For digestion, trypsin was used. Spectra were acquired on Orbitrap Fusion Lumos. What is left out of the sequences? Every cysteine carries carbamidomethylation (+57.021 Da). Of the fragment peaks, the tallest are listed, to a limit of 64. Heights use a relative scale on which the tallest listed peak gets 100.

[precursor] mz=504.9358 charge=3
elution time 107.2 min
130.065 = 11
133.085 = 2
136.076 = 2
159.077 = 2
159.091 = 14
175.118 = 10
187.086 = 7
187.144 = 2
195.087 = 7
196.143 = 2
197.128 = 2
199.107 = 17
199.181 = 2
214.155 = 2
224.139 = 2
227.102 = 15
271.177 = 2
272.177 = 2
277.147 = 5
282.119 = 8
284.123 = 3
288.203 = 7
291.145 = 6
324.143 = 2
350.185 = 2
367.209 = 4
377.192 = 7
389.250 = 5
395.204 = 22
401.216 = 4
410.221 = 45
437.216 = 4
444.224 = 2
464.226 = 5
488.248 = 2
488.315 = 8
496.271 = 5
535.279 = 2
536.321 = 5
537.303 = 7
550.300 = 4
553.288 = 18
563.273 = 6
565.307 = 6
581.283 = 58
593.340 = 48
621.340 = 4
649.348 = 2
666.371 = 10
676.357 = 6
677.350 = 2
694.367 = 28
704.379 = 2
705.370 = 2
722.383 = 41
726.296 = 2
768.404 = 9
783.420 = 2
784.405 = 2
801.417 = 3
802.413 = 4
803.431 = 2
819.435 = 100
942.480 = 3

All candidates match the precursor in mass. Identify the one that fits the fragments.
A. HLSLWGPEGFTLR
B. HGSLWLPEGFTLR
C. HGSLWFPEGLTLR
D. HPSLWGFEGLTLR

B
For the b and y ions, the match counts are 9 for A, 14 for B, 8 for C and 3 for D.

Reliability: secure, 99%
Peak annotations:
Imm-W 159.091
y1 175.118
b2 195.087
internal PE-CO 199.107
internal PE 227.102
y2-NH3 271.177
b3 282.119
internal PEG 284.123
y2 288.203
b5++ 291.145
a4 367.209
b4-H2O 377.192
y3 389.250
b4 395.204
y7-H2O++ 401.216
y7++ 410.221
internal GSLW 444.224
y4 536.321
a5 553.288
b5-H2O 563.273
b5 581.283
y5 593.340
a6 666.371
b6-H2O 676.357
b6 694.367
y6-H2O 704.379
y6 722.383
y7-NH3 802.413
y7 819.435
Another precursor seems to contribute: QLFALFDR, charge 2, m/z 505.28; its peaks: y3 437.216, y4 550.300, y5 621.340, y6 768.404